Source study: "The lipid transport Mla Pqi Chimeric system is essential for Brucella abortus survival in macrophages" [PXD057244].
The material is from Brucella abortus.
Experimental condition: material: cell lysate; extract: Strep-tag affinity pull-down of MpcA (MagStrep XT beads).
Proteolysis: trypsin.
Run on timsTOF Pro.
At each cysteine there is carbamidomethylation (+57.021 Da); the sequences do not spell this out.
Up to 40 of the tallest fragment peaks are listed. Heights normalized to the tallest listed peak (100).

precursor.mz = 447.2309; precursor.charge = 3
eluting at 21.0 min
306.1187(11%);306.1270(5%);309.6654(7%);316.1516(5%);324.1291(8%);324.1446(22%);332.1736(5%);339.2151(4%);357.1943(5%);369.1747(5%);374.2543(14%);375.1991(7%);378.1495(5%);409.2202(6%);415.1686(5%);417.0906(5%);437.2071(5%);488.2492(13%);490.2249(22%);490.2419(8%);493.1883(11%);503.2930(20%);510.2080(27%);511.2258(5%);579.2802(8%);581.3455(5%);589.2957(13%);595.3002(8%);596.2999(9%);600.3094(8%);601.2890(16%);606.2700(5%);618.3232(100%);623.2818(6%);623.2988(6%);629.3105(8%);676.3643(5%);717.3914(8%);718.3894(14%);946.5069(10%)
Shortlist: {"WHADIVDEARK": 0.99}
Molecular formula: C59H90N18O18
Share of listed intensity explained: 53%
Cleavages seen: 6 of 10
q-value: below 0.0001
From protein: 6,7-dimethyl-8-ribityllumazine synthase 2 (ribH2, P61711)
Precursor neutral mass: 1338.671 Da
Residues whose order the peaks leave open: W1-H2, A3-D4, A9-K11
Fragment matches: {"374.2543": "y3", "503.2930": "y4", "618.3232": "y5", "309.6654": "y5^2", "717.3914": "y6", "324.1446": "b2", "510.2080": "b4", "623.2988": "b5", "600.3094": "y5-H2O", "601.2890": "y5-NH3", "595.3002": "a5", "324.1291": "internal HAD"}